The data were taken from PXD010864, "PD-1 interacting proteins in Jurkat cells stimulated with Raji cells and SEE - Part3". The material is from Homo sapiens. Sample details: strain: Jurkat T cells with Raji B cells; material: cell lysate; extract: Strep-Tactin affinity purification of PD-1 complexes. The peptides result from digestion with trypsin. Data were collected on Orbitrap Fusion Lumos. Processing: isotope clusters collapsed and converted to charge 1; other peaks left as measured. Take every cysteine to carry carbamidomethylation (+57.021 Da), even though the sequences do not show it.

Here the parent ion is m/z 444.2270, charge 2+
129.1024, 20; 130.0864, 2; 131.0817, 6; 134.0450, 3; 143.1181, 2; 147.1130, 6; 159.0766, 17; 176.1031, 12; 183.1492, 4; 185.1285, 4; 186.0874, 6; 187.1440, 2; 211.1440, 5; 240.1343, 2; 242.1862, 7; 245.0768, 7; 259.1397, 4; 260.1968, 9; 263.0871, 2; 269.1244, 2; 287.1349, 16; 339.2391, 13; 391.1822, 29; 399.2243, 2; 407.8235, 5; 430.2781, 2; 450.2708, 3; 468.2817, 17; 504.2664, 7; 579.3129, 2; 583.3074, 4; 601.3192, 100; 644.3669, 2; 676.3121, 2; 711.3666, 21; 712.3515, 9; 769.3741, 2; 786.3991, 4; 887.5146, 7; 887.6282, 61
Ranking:
* TGQPLKED, probability 99%
Theoretical neutral mass: 886.4396 Da; Matched intensity: 66%; Taxon: Homo sapiens; Specificity: one end was not made by the enzyme
Peak labels:
  134.0450 y1 +D
  263.0871 y2 +E
  391.1822 y3 +K
  504.2664 y4 +L
  601.3192 y5 +P
  786.3991 y7 +GQ
  159.0766 b2 +TG
  287.1349 b3 +Q
  245.0768 y2-H2O
  583.3074 y5-H2O
  711.3666 y6-H2O
  712.3515 y6-NH3
  769.3741 y7-NH3
  269.1244 b3-H2O
  131.0817 a2
  259.1397 a3
  183.1492 int. PL-CO
  186.0874 int. GQ
  211.1440 int. PL
  242.1862 int. LK
  339.2391 int. PLK
  468.2817 int. PLKE